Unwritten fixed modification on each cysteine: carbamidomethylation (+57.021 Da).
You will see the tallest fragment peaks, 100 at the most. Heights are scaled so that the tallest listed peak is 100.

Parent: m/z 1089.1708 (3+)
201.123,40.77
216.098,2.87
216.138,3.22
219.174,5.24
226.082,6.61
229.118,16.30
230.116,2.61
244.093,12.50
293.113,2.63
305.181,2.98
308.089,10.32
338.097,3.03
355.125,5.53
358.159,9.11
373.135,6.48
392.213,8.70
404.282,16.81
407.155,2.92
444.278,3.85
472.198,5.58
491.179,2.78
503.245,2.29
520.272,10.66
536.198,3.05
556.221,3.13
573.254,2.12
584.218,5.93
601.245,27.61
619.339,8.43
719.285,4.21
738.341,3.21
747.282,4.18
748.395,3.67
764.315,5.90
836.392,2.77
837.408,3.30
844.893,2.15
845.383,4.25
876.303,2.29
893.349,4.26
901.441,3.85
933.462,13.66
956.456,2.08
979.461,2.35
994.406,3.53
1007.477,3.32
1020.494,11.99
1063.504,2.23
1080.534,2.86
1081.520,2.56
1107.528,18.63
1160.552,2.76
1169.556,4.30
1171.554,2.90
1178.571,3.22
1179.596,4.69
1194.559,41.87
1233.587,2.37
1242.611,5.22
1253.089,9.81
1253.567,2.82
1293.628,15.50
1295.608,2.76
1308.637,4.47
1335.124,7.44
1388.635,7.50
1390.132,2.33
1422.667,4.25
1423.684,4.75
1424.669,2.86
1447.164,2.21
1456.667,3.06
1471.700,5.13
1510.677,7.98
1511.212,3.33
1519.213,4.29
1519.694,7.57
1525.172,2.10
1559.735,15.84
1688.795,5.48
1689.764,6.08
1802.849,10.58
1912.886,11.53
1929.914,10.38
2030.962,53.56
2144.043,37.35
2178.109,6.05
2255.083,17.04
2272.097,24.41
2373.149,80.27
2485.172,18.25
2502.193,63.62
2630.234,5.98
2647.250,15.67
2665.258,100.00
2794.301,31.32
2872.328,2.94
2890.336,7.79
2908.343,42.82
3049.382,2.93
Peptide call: DIENQ[+0.9840]YETQITQIEHEVSSSGQEVQSSAK (fair, 70%) / DIEN[+0.9840]QYETQITQIEHEVSSSGQEVQSSAK (speculative, 25%)
The peaks do not settle the modification site.
Measured neutral mass: 3264.491 Da
Annotation under the best match: y3 (305.181); y4 (392.213); y5 (520.272); y6 (619.339); y9 (933.462); y10 (1020.494); y11 (1107.528); y12 (1194.559); y13 (1293.628); y14 (1422.667); y15 (1559.735); y16(2+) (844.893); y18 (1929.914); y19 (2030.962); y20 (2144.043); y21 (2272.097); y22 (2373.149); y23 (2502.193); y24 (2665.258); y25 (2794.301); y26 (2908.343); b2 (229.118); b3 (358.159); b4 (472.198); b5 (601.245); b6 (764.315); b7 (893.349); b8 (994.406); y5-NH3 (503.245); y18-NH3 (1912.886); y18-H2O(2+) (956.456); y19-NH3(2+) (1007.477); y21-NH3 (2255.083); y22-NH3(2+) (1178.571); y23-NH3 (2485.172); y24-H2O (2647.250); y26-H2O (2890.336); y27-NH3(2+) (1510.677); b5-NH3 (584.218); b6-NH3 (747.282); a2 (201.123); a5 (573.254); QS internal (216.098); EN-H2O internal (226.082); EN internal (244.093); Q[+0.9840]Y internal (293.113); ENQ[+0.9840]-H2O internal (355.125); ENQ[+0.9840] internal (373.135); NQ[+0.9840]Y internal (407.155); ENQ[+0.9840]Y internal (536.198)

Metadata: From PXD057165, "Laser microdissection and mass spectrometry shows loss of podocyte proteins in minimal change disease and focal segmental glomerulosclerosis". The material is from Homo sapiens. Sample details: material: kidney glomeruli (laser-microdissected, FFPE biopsy); clinical group: primary focal segmental glomerulosclerosis. Proteins were proteolysed with trypsin. Analysis was carried out on Q Exactive.